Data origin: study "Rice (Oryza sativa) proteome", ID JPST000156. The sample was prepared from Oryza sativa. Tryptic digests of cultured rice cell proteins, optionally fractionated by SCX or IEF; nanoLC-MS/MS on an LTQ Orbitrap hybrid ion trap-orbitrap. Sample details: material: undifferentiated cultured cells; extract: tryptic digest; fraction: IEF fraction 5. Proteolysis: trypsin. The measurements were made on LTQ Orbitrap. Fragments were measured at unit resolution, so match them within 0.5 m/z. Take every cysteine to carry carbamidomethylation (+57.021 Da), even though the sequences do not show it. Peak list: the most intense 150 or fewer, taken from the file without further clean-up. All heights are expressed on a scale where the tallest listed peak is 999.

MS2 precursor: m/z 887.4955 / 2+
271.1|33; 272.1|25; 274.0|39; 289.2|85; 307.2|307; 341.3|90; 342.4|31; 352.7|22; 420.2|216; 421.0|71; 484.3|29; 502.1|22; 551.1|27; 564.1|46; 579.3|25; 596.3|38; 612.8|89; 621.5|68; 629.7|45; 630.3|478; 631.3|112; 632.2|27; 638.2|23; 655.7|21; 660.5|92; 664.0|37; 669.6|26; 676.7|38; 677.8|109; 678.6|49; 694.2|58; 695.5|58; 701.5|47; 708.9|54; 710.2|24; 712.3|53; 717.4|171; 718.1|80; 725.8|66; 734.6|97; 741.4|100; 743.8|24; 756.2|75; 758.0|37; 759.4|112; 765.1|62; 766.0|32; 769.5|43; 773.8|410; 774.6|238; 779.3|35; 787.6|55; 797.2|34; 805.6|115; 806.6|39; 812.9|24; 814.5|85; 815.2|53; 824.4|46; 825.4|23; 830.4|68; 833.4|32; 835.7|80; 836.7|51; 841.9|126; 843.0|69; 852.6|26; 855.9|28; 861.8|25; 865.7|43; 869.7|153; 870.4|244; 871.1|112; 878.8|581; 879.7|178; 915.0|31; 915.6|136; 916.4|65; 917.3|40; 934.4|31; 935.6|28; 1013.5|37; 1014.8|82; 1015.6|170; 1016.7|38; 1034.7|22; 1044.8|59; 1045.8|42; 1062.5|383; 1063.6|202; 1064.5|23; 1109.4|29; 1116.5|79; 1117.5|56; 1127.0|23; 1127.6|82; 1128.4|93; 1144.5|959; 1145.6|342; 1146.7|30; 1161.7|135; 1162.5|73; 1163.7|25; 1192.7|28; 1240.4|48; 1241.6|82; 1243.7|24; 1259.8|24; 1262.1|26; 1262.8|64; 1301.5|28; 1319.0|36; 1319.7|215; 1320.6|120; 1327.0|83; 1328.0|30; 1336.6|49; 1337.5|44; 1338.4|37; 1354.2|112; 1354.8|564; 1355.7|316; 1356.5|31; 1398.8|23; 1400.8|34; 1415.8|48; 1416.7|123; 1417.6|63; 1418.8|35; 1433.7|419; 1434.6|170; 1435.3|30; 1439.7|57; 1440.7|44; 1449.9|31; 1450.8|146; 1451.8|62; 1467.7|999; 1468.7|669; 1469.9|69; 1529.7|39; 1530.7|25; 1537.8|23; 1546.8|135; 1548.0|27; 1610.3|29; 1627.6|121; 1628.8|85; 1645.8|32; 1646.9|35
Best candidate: NIINGTVFREPIICK
Match confidence: moderate
Next best: NILNGTVFREPIICK, very low
Precursor neutral mass: 1772.976 Da
Fragment assignments under the best match: y2-H2O at 289.2, y2 at 307.2, b3 at 341.3, y3 at 420.2, y3 13C at 421.0, a5 at 484.3, b6-NH3 at 596.3, y5 at 630.3, y5 13C at 631.3, y11^2 at 660.5, b12^2 at 677.8, b7-H2O at 694.2, b7 at 712.3, y12^2 at 717.4, b13^2 at 734.6, y6-H2O at 741.4, y6 at 759.4, y13^2 at 773.8, b14^2 at 814.5, parent-H2O^2 at 878.8, y7 at 915.6, y7 13C at 916.4, b9 at 1015.6, b9 13C at 1016.7, y8 at 1062.5, y8 13C at 1063.6, b10-NH3 at 1127.6, b10 at 1144.5, b10 13C at 1145.6, y9 at 1161.7, y9 13C at 1162.5, b11 at 1241.6, y11 at 1319.7, y11 13C at 1320.6, b12 at 1354.8, b12 13C at 1355.7, y12-NH3 at 1416.7, y12-NH3 13C at 1417.6, y12 at 1433.7, y12 13C at 1434.6, b13-NH3 at 1450.8, b13-NH3 13C at 1451.8, b13 at 1467.7, b13 13C at 1468.7, y13-NH3 at 1529.7, y13-NH3 13C at 1530.7, y13 at 1546.8, b14 at 1627.6